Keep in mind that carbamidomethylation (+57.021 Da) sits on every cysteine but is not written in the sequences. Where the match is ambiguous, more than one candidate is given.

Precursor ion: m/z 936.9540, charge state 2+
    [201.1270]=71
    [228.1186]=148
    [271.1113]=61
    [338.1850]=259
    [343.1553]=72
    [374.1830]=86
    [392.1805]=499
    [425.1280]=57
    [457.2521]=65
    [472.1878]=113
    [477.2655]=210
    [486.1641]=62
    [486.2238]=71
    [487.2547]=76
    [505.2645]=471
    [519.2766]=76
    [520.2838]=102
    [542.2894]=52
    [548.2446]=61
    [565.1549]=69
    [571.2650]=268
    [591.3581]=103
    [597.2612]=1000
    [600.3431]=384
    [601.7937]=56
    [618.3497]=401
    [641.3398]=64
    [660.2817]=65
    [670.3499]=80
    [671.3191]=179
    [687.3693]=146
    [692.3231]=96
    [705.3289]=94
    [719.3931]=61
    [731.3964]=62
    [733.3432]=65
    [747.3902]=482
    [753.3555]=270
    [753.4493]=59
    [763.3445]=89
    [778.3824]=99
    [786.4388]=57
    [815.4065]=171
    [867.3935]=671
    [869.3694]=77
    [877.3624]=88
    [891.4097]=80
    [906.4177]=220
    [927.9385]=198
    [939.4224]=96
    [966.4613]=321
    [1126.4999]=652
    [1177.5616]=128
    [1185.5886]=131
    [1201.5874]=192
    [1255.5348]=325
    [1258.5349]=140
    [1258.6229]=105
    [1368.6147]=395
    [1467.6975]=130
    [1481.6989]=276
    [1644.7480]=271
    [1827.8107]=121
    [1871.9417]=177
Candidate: EVYLLECVNGVGSDYR
Chance of being right: 0.90
Mods: only the fixed ones | Calculated monoisotopic mass: 1871.8724 Da | Matched intensity: 62% | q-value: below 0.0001 | Protein: Plasminogen (plg, A0A8C9ZS97) | Location: 97-112 | Neutral mass: 1871.893 Da | Order not fixed by the main ion series: E1-V2, G12-D14, Y15-R16
Fragment matches: y5 (597.2612), y8 (867.3935), y10 (1126.4999), b3 (392.1805), b6 (747.3902), b4 (505.2645), b5 (618.3497), y12 (1368.6147), b5-H2O (600.3431), y11 (1255.5348), y9 (966.4613), y13 (1481.6989), y14 (1644.7480), y7 (753.3555), y2 (338.1850), p-H2O++ (927.9385), b10 (1177.5616), b11-H2O (1258.6229), internal YLLE (519.2766), b4-H2O (487.2547), a6 (719.3931)

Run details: Digestion enzyme: trypsin. Data acquired on timsTOF Pro.